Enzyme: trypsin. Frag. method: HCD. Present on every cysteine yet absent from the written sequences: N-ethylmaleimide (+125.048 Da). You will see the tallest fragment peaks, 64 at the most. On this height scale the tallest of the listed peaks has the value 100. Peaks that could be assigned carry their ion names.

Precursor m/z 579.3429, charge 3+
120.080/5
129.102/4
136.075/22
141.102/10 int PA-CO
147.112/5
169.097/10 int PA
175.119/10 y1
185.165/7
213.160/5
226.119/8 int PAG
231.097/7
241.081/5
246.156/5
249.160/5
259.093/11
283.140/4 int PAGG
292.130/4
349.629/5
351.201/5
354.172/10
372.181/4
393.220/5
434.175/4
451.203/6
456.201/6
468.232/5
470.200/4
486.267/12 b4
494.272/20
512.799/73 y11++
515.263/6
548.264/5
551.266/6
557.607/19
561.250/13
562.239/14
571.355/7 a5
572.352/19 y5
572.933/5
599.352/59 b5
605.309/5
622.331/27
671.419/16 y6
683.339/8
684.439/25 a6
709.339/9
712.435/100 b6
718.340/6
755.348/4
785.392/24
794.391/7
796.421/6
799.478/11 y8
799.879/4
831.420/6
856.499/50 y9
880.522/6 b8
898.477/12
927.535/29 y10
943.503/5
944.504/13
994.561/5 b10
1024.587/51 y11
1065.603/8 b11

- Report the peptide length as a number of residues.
  Length: 17 residues.

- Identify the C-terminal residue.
  Arginine, written R.

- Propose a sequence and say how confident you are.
  RDTIIIPAGGAVNLAVR
Confidence: 99%
Other contenders: n/a

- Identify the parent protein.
  Laccase (AAT19DRAFT_9364, A0A2T0A206, Rhodotorula toruloides), residues 463 to 479; number of other genes with the same peptide: 3.

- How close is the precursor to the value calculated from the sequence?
  That is an error of -2.1 ppm, since the calculated m/z is 579.3441.

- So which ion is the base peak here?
  The peak at m/z 712.435 comes from b6, that is, the first 6 residues (RDTIII), charge 1+.